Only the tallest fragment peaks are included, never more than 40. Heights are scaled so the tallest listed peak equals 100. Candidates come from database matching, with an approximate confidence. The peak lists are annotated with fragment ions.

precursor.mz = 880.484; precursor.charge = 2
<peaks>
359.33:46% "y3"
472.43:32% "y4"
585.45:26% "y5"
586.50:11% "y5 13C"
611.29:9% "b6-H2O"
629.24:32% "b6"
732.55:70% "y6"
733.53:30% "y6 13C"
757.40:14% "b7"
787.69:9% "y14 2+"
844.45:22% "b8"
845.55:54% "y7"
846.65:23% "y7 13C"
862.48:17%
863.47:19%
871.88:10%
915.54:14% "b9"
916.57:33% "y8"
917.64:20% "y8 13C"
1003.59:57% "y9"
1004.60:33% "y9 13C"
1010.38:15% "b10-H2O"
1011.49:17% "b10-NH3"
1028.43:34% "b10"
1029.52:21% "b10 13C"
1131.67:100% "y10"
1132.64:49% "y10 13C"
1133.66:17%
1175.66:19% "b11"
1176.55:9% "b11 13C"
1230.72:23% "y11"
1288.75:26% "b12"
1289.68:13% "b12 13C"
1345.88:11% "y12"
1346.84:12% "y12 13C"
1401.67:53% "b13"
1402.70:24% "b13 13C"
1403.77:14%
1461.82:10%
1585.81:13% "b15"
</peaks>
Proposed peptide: GEIDDVQSAIFLIALR
How sure: confident, 99%
Elemental formula: C79H130N20O25
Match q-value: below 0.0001
Precursor neutral mass: 1758.953 Da
Order not shown by the fragments: G1-E2, I3-D4, A14-L15

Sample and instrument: Species in the dataset: Bathymodiolus thermophilus and Bathymodiolus azoricus. Sample details: material: gill tissue. Enzyme used for proteolysis: trypsin. Fragment masses are of low resolution, good to about 0.5 m/z.